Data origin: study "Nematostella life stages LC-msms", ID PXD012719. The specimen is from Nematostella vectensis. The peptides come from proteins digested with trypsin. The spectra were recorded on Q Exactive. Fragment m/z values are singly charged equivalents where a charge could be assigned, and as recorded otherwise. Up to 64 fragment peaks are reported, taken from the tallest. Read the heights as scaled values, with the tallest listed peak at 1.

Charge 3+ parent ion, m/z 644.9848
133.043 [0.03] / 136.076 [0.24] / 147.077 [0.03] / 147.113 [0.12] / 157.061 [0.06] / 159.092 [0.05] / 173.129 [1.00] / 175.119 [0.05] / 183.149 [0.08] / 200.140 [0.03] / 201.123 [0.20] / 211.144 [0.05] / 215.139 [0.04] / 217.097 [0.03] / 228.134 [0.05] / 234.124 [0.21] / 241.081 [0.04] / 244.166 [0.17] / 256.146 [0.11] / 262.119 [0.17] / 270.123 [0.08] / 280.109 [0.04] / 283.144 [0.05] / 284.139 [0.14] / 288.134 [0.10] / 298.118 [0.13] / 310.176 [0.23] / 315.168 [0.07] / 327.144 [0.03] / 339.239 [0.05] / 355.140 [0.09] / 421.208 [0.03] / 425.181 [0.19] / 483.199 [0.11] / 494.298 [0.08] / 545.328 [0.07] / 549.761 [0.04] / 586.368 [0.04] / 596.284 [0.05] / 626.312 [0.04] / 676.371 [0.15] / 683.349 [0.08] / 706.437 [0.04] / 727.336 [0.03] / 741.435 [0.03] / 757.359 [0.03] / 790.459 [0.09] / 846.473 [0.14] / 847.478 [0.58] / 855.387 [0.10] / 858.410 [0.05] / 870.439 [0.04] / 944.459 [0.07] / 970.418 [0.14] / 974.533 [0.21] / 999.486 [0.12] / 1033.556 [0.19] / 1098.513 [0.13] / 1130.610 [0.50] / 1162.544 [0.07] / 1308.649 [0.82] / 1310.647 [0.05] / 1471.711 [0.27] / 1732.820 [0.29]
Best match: SINFYPLKDGDMLEYK (prob. 0.99)
Precursor error: -0.7 ppm
Bonds covered: 10 of 15
From protein: Talin (NEMVEDRAFT_v1g159935, A7RL15)
Order not shown by the fragments: S1-I2, P6-L7, G10-D11, M12-E14
Explained peaks: 136.076 is immonium Y, 147.077 is y2-NH3++, 147.113 is y1+, 173.129 is a2+, 183.149 is internal PL-CO, 200.140 is internal IN-CO, 201.123 is b2+, 211.144 is internal PL, 228.134 is internal IN, 234.124 is internal NF-CO, 262.119 is internal NF, 310.176 is y2+, 315.168 is b3+, 339.239 is internal PLK, 421.208 is y3-H2O+, 425.181 is internal NFY, 549.761 is y9++, 626.312 is internal PLKDGD, 683.349 is y5+, 855.387 is y7+, 858.410 is y14-NH3++, 970.418 is y8+, 1098.513 is y9+, 1308.649 is y11+, 1471.711 is y12+, 1732.820 is y14+